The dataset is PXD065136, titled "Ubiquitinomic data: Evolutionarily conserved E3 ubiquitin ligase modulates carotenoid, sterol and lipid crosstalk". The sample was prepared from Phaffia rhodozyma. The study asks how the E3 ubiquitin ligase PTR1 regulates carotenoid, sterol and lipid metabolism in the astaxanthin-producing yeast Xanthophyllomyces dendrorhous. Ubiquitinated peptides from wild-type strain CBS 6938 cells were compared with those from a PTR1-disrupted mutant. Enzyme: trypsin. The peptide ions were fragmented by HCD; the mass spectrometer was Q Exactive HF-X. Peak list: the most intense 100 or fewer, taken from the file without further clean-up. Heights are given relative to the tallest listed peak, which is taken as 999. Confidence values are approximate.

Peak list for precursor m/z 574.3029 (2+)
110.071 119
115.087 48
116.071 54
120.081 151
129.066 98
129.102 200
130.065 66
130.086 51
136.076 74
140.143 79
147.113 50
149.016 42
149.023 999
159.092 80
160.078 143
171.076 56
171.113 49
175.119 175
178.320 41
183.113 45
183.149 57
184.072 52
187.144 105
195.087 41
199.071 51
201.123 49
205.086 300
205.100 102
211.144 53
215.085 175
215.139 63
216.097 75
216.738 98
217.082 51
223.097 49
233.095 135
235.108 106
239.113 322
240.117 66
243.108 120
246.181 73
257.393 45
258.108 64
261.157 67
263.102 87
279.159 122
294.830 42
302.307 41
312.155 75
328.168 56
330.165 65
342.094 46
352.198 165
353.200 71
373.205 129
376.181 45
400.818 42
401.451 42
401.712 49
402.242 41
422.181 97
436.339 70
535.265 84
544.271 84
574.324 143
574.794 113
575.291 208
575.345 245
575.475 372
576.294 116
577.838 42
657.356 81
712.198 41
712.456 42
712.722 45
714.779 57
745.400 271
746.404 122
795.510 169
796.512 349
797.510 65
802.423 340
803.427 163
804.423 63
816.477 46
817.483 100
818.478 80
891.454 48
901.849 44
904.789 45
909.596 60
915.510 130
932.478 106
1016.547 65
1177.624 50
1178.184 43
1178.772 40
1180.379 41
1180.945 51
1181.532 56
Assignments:
- y1, 175.119
- a2, 205.100
- b2-H2O, 215.085
- b2, 233.095
- b3-H2O, 328.168
- y6++, 373.205
- y7++, 401.712
- y3, 422.181
- y4, 535.265
- y6, 745.400
- y6 M+1, 746.404
- y7, 802.423
- y7 M+1, 803.427
- y7 M+2, 804.423
- y8, 915.510
- y9, 1016.547
Putative IDs: {"MTIGPLISC(cam)R": 0.99}
Mods: carbamidomethylation on C9 | Calculated mass: 1146.5889 Da | Precursor error: +2.0 ppm | Observed mass: 1146.591 Da | Order taken from the database: P5-L6, S8-C9